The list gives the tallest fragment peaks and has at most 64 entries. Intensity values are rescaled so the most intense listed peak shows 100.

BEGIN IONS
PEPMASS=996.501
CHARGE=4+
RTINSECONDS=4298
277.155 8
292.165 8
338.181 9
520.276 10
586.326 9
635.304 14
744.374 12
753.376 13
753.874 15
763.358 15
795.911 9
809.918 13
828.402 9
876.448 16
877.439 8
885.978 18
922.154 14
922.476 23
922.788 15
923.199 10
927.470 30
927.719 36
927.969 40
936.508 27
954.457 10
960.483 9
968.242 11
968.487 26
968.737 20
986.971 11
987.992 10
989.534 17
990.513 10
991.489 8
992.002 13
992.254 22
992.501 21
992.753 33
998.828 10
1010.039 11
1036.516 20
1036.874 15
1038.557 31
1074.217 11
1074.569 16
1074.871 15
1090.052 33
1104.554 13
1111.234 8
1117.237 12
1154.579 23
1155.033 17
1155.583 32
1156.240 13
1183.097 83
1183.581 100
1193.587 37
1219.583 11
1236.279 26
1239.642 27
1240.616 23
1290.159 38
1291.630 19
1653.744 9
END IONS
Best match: LYKDDQLLDDGKTLGECGFTSQTARPQAPATVGLAFR
ID confidence: confident
Cleavages seen: 18 of 36
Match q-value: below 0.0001
Protein match: Elongin-B (ELOB, Q15370)
Residues: 44-80
Measured neutral mass: 3981.975 Da
Fragment matches: 885.978: y17++, 936.508: y18++, 1010.039: y19++, 1038.557: y20++, 1090.052: y21++, 1154.579: y22++, 1183.097: y23++, 1239.642: y24++, 1290.159: y25++, 922.154: y27+++, 960.483: y28+++, 998.828: y29+++, 1036.516: y30+++, 1074.217: y31+++, 1193.587: y34+++, 1236.279: y35+++, 927.470: y35++++, 277.155: b2+, 520.276: b4+, 635.304: b5+, 763.358: b6+, 876.448: b7+, 989.534: b8+, 1104.554: b9+, 1219.583: b10+, 753.376: b13++, 809.918: b14++, 954.457: b17++, 744.374: b13-H2O++, 992.002: parent-H2O++++, 992.254: parent-NH3++++, 292.165: internal YK, 753.874: b13++ 13C, 927.719: y35++++ 13C, 927.969: y35++++ 13C2, 992.501: parent-NH3++++ 13C, 992.753: parent-NH3++++ 13C2

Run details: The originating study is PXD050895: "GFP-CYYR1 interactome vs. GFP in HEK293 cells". The origin of the sample is Homo sapiens. Recorded for this sample: strain: HEK293; material: cell lysate; extract: GFP-Trap affinity pull-down. Proteolysis: trypsin. Precursors were fragmented using HCD; instrument: Q Exactive HF-X.